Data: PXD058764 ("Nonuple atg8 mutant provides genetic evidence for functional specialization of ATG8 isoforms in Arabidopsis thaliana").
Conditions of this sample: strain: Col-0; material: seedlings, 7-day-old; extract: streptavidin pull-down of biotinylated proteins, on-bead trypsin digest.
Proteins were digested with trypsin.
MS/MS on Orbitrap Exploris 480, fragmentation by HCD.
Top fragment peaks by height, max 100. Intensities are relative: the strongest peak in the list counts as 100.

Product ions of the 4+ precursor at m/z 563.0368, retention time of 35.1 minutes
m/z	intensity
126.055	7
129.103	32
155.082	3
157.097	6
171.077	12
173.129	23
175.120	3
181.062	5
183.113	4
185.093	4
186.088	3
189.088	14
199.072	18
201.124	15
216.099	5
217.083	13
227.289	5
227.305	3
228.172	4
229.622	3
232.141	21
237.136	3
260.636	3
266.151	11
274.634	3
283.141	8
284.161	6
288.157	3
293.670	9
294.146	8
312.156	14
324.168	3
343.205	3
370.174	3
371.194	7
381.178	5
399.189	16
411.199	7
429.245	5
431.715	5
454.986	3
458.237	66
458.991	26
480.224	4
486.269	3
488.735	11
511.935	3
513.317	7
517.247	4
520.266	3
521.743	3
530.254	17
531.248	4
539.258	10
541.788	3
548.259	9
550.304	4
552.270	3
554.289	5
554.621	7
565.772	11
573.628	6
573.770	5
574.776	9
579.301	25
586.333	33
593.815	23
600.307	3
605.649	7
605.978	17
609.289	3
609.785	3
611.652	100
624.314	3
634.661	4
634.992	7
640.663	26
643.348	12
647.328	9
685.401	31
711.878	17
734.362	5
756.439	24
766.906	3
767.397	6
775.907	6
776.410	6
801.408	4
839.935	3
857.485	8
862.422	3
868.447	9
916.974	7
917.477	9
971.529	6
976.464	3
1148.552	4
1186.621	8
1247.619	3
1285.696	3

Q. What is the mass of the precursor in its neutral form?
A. The neutral mass is 2248.118 Da, from (m/z − 1.00728) × 4.

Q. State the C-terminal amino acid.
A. R = arginine.

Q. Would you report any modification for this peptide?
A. No reportable modification.

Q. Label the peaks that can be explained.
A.
PG internal 155.082
SP-CO internal 157.097
SL-CO internal 173.129
y1 175.120
SL-H2O internal 183.113
SP internal 185.093
GQ internal 186.088
a2 189.088
b2-H2O 199.072
SL internal 201.124
SQ internal 216.099
b2 217.083
VK internal 228.172
y4^2 229.622
y2 232.141
HV internal 237.136
PGQ internal 283.141
SLS internal 288.157
y5^2 293.670
b3-H2O 312.156
HVS internal 324.168
y6^2 343.205
SPGQ internal 370.174
b4-H2O 399.189
PGQQ internal 411.199
y8^2 429.245
y4 458.237
y9^2 486.269
y10-NH3^2 541.788
PGQQH internal 548.259
y16^3 579.301
y5 586.333
y11^2 593.815
y17^3 611.652
y18^3 640.663
y12^2 643.348
PGQQHV internal 647.328
y6 685.401
y13^2 711.878
y7 756.439
y14-H2O^2 766.906
y14-NH3^2 767.397
y14^2 775.907
y14^2 iso1 776.410
y15^2 839.935
y8 857.485
y16^2 868.447
y17^2 916.974
y17^2 iso1 917.477
y9 971.529
y11 1186.621
y12 1285.696

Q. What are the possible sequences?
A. ESLSPGQQHVSQNTAVKPEGR (99%)